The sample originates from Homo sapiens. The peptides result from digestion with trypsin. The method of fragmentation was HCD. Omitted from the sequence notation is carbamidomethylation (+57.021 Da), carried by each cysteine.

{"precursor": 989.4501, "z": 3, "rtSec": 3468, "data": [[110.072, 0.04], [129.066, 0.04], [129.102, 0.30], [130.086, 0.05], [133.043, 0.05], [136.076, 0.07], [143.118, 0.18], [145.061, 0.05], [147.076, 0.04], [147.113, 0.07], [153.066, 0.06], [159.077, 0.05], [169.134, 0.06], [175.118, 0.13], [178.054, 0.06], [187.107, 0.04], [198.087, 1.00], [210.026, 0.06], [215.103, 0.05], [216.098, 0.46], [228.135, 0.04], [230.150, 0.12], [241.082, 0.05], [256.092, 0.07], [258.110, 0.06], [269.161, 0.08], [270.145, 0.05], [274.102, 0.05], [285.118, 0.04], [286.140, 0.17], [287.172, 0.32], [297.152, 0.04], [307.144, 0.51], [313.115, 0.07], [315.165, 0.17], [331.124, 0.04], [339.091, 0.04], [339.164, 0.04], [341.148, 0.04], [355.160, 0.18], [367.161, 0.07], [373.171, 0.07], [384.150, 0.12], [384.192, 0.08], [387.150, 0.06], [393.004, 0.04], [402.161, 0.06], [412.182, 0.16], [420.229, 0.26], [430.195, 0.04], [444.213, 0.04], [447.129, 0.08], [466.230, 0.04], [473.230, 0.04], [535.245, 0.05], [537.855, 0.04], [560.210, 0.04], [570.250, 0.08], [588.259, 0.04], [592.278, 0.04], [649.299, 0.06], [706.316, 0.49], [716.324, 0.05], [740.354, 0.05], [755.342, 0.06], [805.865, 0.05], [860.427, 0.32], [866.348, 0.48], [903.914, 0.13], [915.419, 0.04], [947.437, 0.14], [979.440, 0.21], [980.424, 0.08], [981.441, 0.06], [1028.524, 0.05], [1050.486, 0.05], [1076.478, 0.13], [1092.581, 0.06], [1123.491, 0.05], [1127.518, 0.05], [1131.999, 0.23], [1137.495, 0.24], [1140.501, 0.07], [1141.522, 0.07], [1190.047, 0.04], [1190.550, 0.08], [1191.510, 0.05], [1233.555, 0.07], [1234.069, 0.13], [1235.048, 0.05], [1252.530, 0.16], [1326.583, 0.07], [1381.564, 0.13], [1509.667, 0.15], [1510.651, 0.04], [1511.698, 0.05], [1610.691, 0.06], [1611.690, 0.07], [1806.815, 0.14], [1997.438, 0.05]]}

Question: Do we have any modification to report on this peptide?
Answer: No, none to report.

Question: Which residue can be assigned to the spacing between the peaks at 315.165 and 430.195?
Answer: Peak-to-peak difference 115.030; matches aspartate (D), residue mass 115.027.

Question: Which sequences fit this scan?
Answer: GSAVDASVQEESPVTKEDSALCGGGDICK
P(correct): 99%

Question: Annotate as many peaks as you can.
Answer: {"129.102": "y1-H2O+", "130.086": "y1-NH3+", "133.043": "imm(C(cam))", "145.061": "b2+", "147.113": "y1+", "159.077": "int SA", "187.107": "int SV", "198.087": "b3-H2O+", "215.103": "int VD", "216.098": "b3+", "228.135": "int VQ", "230.150": "int TK", "256.092": "int DAS-H2O", "258.110": "int QE", "274.102": "int DAS", "286.140": "int AVD", "287.172": "a4+", "297.152": "b4-H2O+", "307.144": "y2+", "315.165": "b4+", "355.160": "int KED-H2O", "373.171": "int KED", "387.150": "int QEE", "412.182": "b5-H2O+", "420.229": "y3+", "430.195": "b5+", "535.245": "y4+", "570.250": "b7-H2O+", "588.259": "b7+", "592.278": "y5+", "649.299": "y6+", "706.316": "y7+", "755.342": "y14++", "805.865": "y15++", "866.348": "y8+", "903.914": "y17++", "915.419": "b18++", "947.437": "y18++", "979.440": "y9+", "1050.486": "y10+", "1076.478": "y20++", "1131.999": "y21-NH3++", "1137.495": "y11+", "1140.501": "y21++", "1190.047": "y22++", "1190.550": "y22++ 13C", "1233.555": "y23++", "1252.530": "y12+", "1326.583": "y25++", "1381.564": "y13+", "1509.667": "y14+", "1610.691": "y15+", "1611.690": "y15+ 13C", "1806.815": "y17+"}

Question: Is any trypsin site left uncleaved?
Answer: n = 1; after K16.